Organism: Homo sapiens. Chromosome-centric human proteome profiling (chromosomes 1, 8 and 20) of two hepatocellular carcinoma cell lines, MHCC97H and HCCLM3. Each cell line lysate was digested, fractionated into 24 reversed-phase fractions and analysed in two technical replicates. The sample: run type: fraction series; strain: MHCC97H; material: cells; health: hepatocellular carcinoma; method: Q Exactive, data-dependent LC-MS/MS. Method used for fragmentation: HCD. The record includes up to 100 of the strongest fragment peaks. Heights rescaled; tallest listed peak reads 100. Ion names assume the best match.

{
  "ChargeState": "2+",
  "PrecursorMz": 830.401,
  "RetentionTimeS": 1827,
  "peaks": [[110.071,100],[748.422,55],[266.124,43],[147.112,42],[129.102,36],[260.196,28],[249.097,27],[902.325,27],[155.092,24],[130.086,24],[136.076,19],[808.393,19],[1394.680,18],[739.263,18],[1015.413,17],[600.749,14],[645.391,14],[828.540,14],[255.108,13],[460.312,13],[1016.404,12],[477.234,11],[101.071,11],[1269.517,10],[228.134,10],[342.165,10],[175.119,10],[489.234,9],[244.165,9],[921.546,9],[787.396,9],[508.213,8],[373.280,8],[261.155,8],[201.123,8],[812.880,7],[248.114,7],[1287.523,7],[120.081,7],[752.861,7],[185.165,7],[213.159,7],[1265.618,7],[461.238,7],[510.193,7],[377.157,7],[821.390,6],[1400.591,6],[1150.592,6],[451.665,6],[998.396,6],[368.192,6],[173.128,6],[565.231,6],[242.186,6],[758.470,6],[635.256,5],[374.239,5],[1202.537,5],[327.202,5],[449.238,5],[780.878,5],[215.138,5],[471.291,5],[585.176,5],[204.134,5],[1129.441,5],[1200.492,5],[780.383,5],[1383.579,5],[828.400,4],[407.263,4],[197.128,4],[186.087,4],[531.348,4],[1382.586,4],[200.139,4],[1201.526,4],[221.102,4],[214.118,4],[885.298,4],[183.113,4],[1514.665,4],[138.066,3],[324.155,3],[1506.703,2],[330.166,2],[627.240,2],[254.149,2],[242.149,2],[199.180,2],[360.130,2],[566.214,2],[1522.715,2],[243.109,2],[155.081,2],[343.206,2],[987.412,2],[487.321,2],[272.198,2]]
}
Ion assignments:
101.071	imm(Q)
110.071	imm(H)
129.102	y1-H2O
130.086	y1-NH3
136.076	imm(Y)
147.112	y1
173.128	int SL-CO
183.113	int SL-H2O
186.087	int NA
200.139	int IN-CO
201.123	int SL
228.134	int IN
242.186	y2-H2O
248.114	b2-H2O
249.097	b2-NH3
260.196	y2
266.124	b2
373.280	y3
377.157	b3-H2O
451.665	b7²⁺
460.312	y4
508.213	b8²⁺
510.193	b4
531.348	y5
565.231	b9²⁺
600.749	b10²⁺
635.256	b11-H2O²⁺
645.391	y6
739.263	b6
752.861	y13-H2O²⁺
758.470	y7
821.390	p-H2O²⁺
885.298	b7-NH3
902.325	b7
921.546	y8
987.412	a8
998.396	b8-NH3
1015.413	b8
1129.441	b9
1150.592	y10
1200.492	b10
1265.618	y11
1269.517	b11-H2O
1287.523	b11
1382.586	b12-H2O
1383.579	b12-NH3
1394.680	y12
1400.591	b12
1522.715	y13
First choice: HQEDNDYINASLIK
Certainty: confident
Mods: none; Elemental formula: C71H110N20O26; Theoretical neutral mass: 1658.7900 Da; Bonds covered: 12 of 13; From protein: Tyrosine-protein phosphatase non-receptor type 1 (PTPN1, P18031); Residues: 60-73; Species: Homo sapiens; Neutral mass: 1658.787 Da; Stretches of unproven order: N5-D6